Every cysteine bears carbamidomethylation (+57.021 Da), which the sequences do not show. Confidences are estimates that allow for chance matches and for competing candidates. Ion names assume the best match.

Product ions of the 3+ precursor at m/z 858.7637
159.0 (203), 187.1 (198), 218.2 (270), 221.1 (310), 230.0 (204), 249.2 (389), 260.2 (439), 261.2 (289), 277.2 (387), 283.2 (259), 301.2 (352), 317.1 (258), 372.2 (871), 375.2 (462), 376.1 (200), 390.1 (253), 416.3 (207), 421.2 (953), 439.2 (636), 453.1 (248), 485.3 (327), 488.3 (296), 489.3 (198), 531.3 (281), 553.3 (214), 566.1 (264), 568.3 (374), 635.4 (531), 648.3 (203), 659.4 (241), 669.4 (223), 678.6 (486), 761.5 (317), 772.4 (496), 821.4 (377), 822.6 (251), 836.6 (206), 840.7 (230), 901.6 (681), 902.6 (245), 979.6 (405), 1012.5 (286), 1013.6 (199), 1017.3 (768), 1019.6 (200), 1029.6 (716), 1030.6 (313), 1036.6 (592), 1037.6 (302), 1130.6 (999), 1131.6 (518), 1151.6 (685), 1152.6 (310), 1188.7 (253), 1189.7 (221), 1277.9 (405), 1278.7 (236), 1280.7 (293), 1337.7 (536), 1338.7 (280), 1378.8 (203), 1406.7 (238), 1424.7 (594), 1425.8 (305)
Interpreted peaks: {"b4": 372.2, "y10": 1151.6, "y13": 1424.7, "y9": 1036.6, "y12": 1337.7, "y5": 635.4, "y3": 375.2, "y2": 260.2, "y8": 979.6, "y6": 821.4, "b3": 301.2, "b5": 485.3, "b7": 761.5, "y10 isotope": 1152.6, "y13 isotope": 1425.8, "y4": 488.3, "y11": 1280.7, "y12 isotope": 1338.7, "b3-H2O": 283.2, "y6 isotope": 822.6, "y13-H2O or b13-NH3": 1406.7, "y12++": 669.4, "b6": 648.3, "W immonium": 159.0, "b9-H2O or y9-NH3": 1019.6}
Proposed peptides:
- ATQAIYLFELSGEDGGTWFLDLK	high
Elemental formula: C120H176N26O37 | Mass error: +0.1 ppm | Intensity explained: 40% | Source protein: Hydroxysteroid dehydrogenase-like protein 2 (HSDL2, Q6YN16) | Residues: 328-350 | Taxon: Homo sapiens

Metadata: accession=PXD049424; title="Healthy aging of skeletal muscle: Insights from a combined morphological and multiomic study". Source organism: Homo sapiens. The digesting enzyme was trypsin. Measured on Orbitrap Fusion Lumos (HCD). Fragment m/z values are accurate only to about 0.5.